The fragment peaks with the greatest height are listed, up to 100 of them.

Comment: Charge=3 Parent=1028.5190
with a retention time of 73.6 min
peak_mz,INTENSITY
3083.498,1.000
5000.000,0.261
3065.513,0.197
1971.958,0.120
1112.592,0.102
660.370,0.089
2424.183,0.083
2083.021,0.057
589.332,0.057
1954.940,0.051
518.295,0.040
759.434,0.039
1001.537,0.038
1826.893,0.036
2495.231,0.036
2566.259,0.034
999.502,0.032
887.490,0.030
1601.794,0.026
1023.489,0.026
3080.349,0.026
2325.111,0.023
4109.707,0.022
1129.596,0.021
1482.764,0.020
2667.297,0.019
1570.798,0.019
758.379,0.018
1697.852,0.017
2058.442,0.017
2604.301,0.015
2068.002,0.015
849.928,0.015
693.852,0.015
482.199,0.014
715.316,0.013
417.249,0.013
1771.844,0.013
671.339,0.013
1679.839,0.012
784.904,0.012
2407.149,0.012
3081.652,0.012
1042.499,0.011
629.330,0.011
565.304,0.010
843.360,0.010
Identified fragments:
| m/z | ion |
|---|---|
| 417.249 | y3 |
| 518.295 | y4 |
| 589.332 | y5 |
| 660.370 | y6 |
| 759.434 | y7 |
| 887.490 | y8 |
| 1001.537 | y9 |
| 1129.596 | y10 |
| 565.304 | y10++ |
| 629.330 | y11++ |
| 693.852 | y12++ |
| 1601.794 | y14 |
| 1971.958 | y17 |
| 999.502 | b8 |
| 1112.592 | b9 |
| 1482.764 | b12 |
| 1697.852 | b14 |
| 1826.893 | b15 |
| 1954.940 | b16 |
| 2083.021 | b17 |
| 2325.111 | b19 |
| 2424.183 | b20 |
| 2495.231 | b21 |
| 2566.259 | b22 |
| 2667.297 | b23 |
| 2068.002 | y18-NH3 |
| 1679.839 | b14-H2O |
| 2407.149 | b20-NH3 |
ID: YLAIC(+57.02)HQILPC(+57.02)LSQEQQNQVAATLER (firm, 98%)
Modifications: carbamidomethylation on C5 and carbamidomethylation on C11
Molecular formula: C132H215N39O42S2
Calculated monoisotopic mass: 3082.5328 Da
Share of listed intensity explained: 38%
Cleavages seen: 13 of 25
Precursor neutral mass: 3082.535 Da
Stretches of unproven order: Y1-I8, P10-L12, S13-Q14, L24-R26

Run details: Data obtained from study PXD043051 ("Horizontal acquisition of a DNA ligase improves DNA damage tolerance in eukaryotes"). Origin (species): Adineta vaga. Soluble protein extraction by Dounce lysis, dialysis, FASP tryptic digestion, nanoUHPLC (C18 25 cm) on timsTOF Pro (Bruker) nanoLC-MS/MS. Conditions of this sample: material: whole animal soluble protein extract. Digestion enzyme: trypsin. Measurements were performed with timsTOF Pro as the instrument.